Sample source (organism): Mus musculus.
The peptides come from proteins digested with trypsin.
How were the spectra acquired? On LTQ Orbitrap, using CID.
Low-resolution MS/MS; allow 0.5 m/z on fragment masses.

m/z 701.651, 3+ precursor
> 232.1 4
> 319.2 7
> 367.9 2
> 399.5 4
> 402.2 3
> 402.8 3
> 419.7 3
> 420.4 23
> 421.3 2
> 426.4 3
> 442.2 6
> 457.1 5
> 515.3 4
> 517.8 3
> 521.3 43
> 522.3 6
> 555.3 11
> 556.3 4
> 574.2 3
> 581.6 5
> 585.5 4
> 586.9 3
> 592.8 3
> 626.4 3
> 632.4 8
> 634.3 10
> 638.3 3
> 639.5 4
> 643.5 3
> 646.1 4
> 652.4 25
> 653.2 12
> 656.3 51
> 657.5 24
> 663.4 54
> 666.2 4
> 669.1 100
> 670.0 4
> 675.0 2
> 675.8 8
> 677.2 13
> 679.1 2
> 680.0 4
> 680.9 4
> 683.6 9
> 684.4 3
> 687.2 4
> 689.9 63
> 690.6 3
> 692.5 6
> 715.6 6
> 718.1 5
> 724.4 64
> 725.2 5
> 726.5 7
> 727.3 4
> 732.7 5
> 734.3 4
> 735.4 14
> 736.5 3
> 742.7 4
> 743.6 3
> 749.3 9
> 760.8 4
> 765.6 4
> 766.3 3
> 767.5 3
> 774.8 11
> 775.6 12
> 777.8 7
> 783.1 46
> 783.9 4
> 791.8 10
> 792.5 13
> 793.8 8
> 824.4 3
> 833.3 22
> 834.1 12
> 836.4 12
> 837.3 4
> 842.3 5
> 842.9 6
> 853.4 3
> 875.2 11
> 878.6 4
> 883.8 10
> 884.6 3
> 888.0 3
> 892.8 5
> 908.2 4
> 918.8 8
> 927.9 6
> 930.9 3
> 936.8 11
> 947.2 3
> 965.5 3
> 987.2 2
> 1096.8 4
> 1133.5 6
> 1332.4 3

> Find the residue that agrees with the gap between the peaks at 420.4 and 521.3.
Observed difference: 100.9. Matching residue: threonine (T). Residue mass: 101.0.

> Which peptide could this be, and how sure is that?
RDGLLTPSMS(+79.97)ESDLTTSGR
Posterior probability: 0.95
Also possible: none

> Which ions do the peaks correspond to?
232.1 y2
319.2 y3
420.4 y4
521.3 y5
634.3 y6
749.3 y7
836.4 y8
632.4 y11²⁺
675.8 y12²⁺
724.4 y13²⁺
774.8 y14²⁺
442.2 b4
555.3 b5
656.3 b6
791.8 b14²⁺
936.8 b17²⁺
517.8 y10-H3PO4²⁺
585.5 b11-H3PO4²⁺
783.1 b14-H2O²⁺
833.3 b15-H2O²⁺
883.8 b16-H2O²⁺
735.4 b13²⁺ or b7-H2O
669.1 parent-H3PO4³⁺
421.3 y4 isotope
522.3 y5 isotope
556.3 b5 isotope
657.5 b6 isotope
837.3 y8 isotope

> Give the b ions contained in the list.
b4, b5, b6, b14 and b17.

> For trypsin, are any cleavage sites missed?
1 altogether: after R1.